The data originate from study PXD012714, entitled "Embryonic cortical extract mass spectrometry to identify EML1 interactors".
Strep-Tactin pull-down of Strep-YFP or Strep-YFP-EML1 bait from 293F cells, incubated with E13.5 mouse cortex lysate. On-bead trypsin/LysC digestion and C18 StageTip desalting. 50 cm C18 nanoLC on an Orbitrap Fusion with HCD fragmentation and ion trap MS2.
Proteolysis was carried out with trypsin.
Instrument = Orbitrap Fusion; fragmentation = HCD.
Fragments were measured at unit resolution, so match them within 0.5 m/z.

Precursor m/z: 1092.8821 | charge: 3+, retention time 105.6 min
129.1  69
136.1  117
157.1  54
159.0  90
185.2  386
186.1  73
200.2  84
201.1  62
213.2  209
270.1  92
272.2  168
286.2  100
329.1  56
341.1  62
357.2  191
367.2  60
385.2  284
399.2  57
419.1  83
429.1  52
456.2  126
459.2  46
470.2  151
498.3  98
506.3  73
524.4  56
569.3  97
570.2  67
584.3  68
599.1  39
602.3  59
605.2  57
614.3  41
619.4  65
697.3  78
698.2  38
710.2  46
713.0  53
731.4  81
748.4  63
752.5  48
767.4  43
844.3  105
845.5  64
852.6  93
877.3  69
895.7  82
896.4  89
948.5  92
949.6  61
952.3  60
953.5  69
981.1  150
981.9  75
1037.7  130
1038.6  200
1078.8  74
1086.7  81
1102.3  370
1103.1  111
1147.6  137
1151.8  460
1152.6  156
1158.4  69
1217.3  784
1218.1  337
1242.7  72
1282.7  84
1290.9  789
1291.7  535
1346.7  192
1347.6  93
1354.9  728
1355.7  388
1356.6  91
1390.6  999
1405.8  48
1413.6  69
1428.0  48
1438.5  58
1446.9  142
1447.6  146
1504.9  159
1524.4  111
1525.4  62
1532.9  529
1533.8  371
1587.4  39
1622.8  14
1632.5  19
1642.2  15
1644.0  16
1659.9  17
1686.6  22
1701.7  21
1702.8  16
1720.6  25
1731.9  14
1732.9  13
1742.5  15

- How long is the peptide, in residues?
  Peptide length = 30 residues.

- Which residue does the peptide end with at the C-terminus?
  R = arginine.

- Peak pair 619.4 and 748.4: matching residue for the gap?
  Gap of 129.0 observed, consistent with residue mass 129.0 for glutamate (E).

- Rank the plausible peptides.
    IVGDLAQFMVQNGLSRAEAEAQAEELSFPR | 99%

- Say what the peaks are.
  157.1	y(1)-H2O
185.2	a(2)
213.2	b(2)
270.1	b(3)
272.2	y(2)
357.2	a(4)
367.2	b(4)-H2O
385.2	b(4)
419.1	y(3)
470.2	a(5)
498.3	b(5)
506.3	y(4)
569.3	b(6)
602.3	y(5)-NH3
619.4	y(5)
697.3	b(7)
698.2	b(7) M+1
731.4	y(6)-NH3
748.4	y(6)
844.3	b(8)
845.5	b(8) M+1
852.6	y(15) 2+
877.3	y(7)
896.4	y(16) 2+
948.5	y(8)
949.6	y(8) M+1
981.1	y(18) 2+
1102.3	y(20) 2+
1147.6	y(10)
1151.8	y(21) 2+
1217.3	y(22) 2+
1290.9	y(23) 2+
1354.9	y(24) 2+
1390.6	y(25) 2+
1446.9	y(26) 2+
1532.9	y(28) 2+

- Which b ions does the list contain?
  b2, b3, b4, b5, b6, b7 and b8.